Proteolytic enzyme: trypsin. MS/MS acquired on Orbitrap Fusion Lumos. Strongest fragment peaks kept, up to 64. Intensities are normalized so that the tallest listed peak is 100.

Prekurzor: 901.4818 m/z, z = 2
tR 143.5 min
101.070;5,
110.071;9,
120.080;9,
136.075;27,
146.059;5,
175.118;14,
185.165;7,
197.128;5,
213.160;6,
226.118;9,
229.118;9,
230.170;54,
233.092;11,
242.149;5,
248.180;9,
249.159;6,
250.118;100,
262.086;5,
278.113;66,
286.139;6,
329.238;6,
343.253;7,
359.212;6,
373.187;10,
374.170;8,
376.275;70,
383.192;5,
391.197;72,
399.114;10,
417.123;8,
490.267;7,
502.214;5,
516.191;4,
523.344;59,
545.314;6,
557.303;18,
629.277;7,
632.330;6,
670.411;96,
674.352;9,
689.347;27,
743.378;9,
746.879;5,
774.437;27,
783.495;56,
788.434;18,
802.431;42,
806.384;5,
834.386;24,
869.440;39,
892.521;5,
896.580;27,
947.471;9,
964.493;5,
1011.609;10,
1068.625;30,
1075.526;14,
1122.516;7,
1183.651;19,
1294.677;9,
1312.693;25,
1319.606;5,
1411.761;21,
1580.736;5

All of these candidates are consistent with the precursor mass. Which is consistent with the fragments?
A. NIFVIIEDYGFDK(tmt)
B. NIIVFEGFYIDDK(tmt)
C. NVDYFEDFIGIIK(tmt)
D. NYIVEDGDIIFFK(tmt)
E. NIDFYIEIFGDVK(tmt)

Select D (NYIVEDGDIIFFK(tmt)).

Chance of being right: 99%
Fragment ions:
m/z 376.275: y1
m/z 523.344: y2
m/z 670.411: y3
m/z 783.495: y4
m/z 896.580: y5
m/z 1011.609: y6
m/z 1068.625: y7
m/z 1183.651: y8
m/z 1312.693: y9
m/z 1411.761: y10
m/z 278.113: b2
m/z 391.197: b3
m/z 490.267: b4
m/z 1294.677: y9-H2O
m/z 373.187: b3-H2O
m/z 374.170: b3-NH3
m/z 250.118: a2
m/z 185.165: int(IV-CO)
m/z 213.160: int(IV)
m/z 229.118: int(VE)
m/z 286.139: int(GDI)
m/z 417.123: int(EDGD)
m/z 120.080: imm. F
m/z 136.075: imm. Y
m/z 230.170: whole tag